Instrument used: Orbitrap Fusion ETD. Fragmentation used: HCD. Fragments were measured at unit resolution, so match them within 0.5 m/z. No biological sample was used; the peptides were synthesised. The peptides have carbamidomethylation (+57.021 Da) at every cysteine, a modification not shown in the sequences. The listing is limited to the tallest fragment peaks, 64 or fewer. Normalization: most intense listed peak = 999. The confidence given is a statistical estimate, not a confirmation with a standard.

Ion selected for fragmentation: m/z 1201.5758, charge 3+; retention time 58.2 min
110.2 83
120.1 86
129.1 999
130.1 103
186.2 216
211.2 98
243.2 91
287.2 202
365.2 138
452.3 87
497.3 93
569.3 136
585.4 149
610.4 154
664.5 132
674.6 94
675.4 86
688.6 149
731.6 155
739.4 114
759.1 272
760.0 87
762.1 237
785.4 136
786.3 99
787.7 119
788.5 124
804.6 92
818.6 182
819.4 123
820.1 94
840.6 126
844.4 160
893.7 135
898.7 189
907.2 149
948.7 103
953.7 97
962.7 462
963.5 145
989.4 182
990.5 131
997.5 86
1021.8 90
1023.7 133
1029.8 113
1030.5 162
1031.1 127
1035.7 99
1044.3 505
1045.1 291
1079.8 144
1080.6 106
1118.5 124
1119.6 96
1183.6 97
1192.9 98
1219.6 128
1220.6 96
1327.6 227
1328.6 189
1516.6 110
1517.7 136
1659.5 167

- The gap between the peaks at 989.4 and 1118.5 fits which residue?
  gap=129.1; residue=glutamate (E); residue mass=129.0

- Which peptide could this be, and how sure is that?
  TGKPLLEEEIQHFLCQYPEATEGFSEGFFAK - 99%

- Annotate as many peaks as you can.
  imm(F) at 120.1; y1-H2O at 129.1; b3 at 287.2; y3 at 365.2; b5 at 497.3; y5 at 569.3; b6 at 610.4; b12 2+ at 688.6; b7 at 739.4; y14 2+ at 759.1; b13 2+ at 762.1; y7 at 785.4; b14 2+ at 818.6; y15 2+ at 840.6; b15 2+ at 898.7; b16-H2O 2+ at 953.7; b16 2+ at 962.7; y9 at 989.4; y9 13C at 990.5; b9 at 997.5; b17 2+ at 1044.3; y10 at 1118.5; y10 13C at 1119.6; b20 2+ at 1192.9; y11 at 1219.6; y11 13C at 1220.6; b23-NH3 2+ or b23-H2O 2+ at 1327.6; y14 at 1516.6; b26 2+ at 1517.7